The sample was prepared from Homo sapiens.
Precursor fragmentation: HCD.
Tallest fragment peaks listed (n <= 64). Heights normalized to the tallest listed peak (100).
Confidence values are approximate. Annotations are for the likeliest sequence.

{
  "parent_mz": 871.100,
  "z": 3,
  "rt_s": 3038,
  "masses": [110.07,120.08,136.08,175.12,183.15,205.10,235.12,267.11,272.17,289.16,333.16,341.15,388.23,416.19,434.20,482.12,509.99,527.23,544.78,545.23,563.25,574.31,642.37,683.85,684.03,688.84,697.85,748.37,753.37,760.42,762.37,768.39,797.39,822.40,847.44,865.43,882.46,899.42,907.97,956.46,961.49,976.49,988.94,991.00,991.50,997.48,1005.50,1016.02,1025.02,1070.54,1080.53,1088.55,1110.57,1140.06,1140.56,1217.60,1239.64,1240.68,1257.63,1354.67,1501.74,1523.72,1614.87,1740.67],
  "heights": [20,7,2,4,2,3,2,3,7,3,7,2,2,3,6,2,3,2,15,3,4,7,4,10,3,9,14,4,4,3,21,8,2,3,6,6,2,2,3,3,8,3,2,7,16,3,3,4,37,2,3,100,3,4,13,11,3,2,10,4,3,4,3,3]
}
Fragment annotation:
* 175.12 = y1 +R
* 289.16 = y3 +GG
* 388.23 = y4 +V
* 574.31 = y5 +W
* 760.42 = y7 +SV
* 847.44 = y8 +S
* 991.50 = y10 +GS
* 1088.55 = y11 +P
* 544.78 = y11++
* 1217.60 = y12 +E
* 1354.67 = y13 +H
* 1501.74 = y14 +F
* 907.97 = y17++ +TVL
* 976.49 = y18++ +H
* 1025.02 = y19++ +P
* 1140.06 = y21++ +TE
* 205.10 = b2 +FG
* 333.16 = b3 +Q
* 434.20 = b4 +T
* 563.25 = b5 +E
* 997.48 = b9
* 1110.57 = b10 +L
* 1257.63 = b11 +F
* 697.85 = b12++ +H
* 1523.72 = b13 +E
* 762.37 = b13++
* 1070.54 = y11-H2O
* 1016.02 = y19-H2O++
* 1080.53 = y20-H2O++
* 416.19 = b4-H2O
* 545.23 = b5-H2O
* 1239.64 = b11-H2O
* 688.84 = b12-H2O++
* 753.37 = b13-H2O++
* 865.43 = p-NH3+++
* 235.12 = internal-PH
* 267.11 = internal-HE
* 110.07 = imm H
* 120.08 = imm F
Interpretation: FGQTEPHTVLFHEPGSSSVWVGGR
Estimated confidence: 0.99
Next best: none in contention
Mods: none; Formula: C118H171N33O35; Theoretical neutral mass: 2610.2615 Da; Cleavages seen: 18 of 23; Protein match: Semaphorin-7A (SEMA7A, O75326); Residues: 69-92; Protein's organism: Homo sapiens; Observed mass: 2610.278 Da